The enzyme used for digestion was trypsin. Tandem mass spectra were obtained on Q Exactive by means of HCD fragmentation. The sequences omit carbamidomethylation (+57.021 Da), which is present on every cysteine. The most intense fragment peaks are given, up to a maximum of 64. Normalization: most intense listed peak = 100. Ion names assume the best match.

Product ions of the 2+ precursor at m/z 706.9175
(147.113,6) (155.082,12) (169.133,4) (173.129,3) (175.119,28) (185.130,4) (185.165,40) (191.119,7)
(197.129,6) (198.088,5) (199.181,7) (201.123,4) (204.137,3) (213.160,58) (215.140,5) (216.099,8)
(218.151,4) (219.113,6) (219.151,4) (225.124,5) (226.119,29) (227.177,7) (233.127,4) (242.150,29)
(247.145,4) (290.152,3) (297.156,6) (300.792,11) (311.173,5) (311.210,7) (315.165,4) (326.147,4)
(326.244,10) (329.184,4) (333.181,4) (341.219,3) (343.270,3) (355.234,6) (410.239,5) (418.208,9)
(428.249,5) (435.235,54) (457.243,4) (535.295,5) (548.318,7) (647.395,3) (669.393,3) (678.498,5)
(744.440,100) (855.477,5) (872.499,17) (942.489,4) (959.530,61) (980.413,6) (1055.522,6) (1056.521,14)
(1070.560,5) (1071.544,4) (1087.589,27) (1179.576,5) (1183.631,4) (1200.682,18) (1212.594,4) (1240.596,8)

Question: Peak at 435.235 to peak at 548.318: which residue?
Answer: Observed 113.083, residue mass 113.084, matched to leucine or isoleucine (L/I).

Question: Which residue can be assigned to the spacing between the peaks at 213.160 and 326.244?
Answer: The separation is 113.084, consistent with leucine or isoleucine (L/I) at residue mass 113.084.

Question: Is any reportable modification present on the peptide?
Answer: No.

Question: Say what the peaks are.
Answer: 175.119 y1, 435.235 y3, 548.318 y4, 744.440 y6, 872.499 y7, 959.530 y8, 1087.589 y9, 1200.682 y10, 213.160 b2, 326.244 b3, 669.393 b6, 418.208 y3-NH3, 855.477 y7-NH3, 1070.560 y9-NH3, 535.295 y9-H2O 2+, 185.165 a2, 169.133 internal PV-CO, 197.129 internal PV, 198.088 internal QS-H2O, 199.181 internal LL-CO, 216.099 internal QS, 226.119 internal QP, 227.177 internal LL, 242.150 internal LQ, 311.173 internal LQS-H2O, 329.184 internal LQS, 355.234 internal LLQ, 457.243 internal LQSQ

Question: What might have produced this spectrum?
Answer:
  VLLQSQPVIPYR [very high]

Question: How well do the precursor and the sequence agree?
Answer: Computed m/z 706.9166, giving +1.2 ppm error.

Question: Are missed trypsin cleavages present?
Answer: The peptide contains none.